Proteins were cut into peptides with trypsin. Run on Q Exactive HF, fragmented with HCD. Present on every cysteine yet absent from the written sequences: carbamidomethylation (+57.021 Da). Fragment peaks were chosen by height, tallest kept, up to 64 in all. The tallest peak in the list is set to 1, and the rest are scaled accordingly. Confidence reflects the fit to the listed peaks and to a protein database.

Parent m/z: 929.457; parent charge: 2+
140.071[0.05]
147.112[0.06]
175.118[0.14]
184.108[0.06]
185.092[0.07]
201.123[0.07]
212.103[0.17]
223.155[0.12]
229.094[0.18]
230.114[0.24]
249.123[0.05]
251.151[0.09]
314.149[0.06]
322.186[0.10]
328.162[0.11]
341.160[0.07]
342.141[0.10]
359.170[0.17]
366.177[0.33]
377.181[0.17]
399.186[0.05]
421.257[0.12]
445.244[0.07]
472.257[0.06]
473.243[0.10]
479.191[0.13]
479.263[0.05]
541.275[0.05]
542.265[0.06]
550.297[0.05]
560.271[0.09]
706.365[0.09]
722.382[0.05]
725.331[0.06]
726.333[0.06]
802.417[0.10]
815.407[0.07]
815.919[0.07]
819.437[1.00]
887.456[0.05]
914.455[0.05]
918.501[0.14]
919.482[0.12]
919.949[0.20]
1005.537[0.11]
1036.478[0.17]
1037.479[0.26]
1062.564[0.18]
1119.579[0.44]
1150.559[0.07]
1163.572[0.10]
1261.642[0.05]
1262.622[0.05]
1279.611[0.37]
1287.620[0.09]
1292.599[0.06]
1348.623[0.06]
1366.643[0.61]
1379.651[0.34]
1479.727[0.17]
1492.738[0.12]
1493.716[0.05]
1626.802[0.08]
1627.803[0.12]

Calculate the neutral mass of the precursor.
The expression (m/z − 1.00728) × 2 evaluates to 1856.899 Da.

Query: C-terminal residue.
The residue is arginine (R).

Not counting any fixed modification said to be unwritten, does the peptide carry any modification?
No, nothing to report.

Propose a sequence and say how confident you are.
* VEHISEFELTSYTFR | 99%

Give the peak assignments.
175.12 -> y1, 201.12 -> a2, 322.19 -> y2, 366.18 -> b3, 479.26 -> b4, 815.41 -> y13²⁺, 887.46 -> y7, 1163.57 -> y9, 1292.60 -> y10, 1379.65 -> y11, 1492.74 -> y12

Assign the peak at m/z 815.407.
The annotation at m/z 815.407 is y13²⁺, which stands for the last 13 residues (HISEFELTSYTFR), charge 2+.

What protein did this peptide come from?
Presequence protease, mitochondrial (CG3107, Q9V9E3), residues 78 to 92.